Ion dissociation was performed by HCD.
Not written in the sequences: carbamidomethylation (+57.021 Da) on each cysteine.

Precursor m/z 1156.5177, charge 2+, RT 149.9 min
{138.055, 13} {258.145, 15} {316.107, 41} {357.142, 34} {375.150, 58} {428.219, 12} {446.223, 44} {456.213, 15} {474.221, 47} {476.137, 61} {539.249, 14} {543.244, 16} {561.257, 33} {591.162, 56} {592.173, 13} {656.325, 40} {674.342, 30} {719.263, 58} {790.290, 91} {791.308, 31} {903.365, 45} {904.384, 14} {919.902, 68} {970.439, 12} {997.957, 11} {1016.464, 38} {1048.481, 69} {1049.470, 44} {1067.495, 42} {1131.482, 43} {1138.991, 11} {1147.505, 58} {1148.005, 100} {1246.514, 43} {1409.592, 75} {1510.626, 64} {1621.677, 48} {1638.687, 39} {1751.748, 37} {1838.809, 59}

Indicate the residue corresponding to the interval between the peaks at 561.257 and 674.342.
Measured gap 113.085 versus residue mass 113.084: a match to leucine or isoleucine (L/I).

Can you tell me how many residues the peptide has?
It has 20 residues.

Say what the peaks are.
[(316.107, "y(2) +HC"), (476.137, "y(3) +C"), (591.162, "y(4) +D"), (719.263, "y(5) +K"), (790.290, "y(6) +A"), (903.365, "y(7) +L"), (1016.464, "y(8) +L"), (1131.482, "y(9) +D"), (1246.514, "y(10) +D"), (1409.592, "y(11) +Y"), (1510.626, "y(12) +T"), (1638.687, "y(13) +Q"), (1751.748, "y(14) +L"), (1838.809, "y(15) +S"), (919.902, "y(15)++"), (997.957, "y(17)++ +GV"), (1048.481, "y(18)++ +T"), (375.150, "b(4)"), (474.221, "b(5) +V"), (561.257, "b(6) +S"), (674.342, "b(7) +L"), (1067.495, "b(19)++"), (1621.677, "y(13)-NH3"), (357.142, "b(4)-H2O"), (456.213, "b(5)-H2O"), (543.244, "b(6)-H2O"), (656.325, "b(7)-H2O"), (1049.470, "b(10)-NH3"), (446.223, "a(5)"), (1147.505, "parent-H2O++"), (1148.005, "parent-NH3++"), (258.145, "internal TGV")]

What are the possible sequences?
* TDTGVSLQTYDDLLAKDCHC - very high, 99%

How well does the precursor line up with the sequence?
Expected m/z 1156.5121; deviation +4.8 ppm.

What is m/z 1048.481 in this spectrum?
Peak m/z 1048.481 -> y(18)++: the last 18 residues (TGVSLQTYDDLLAKDCHC), charge 2+.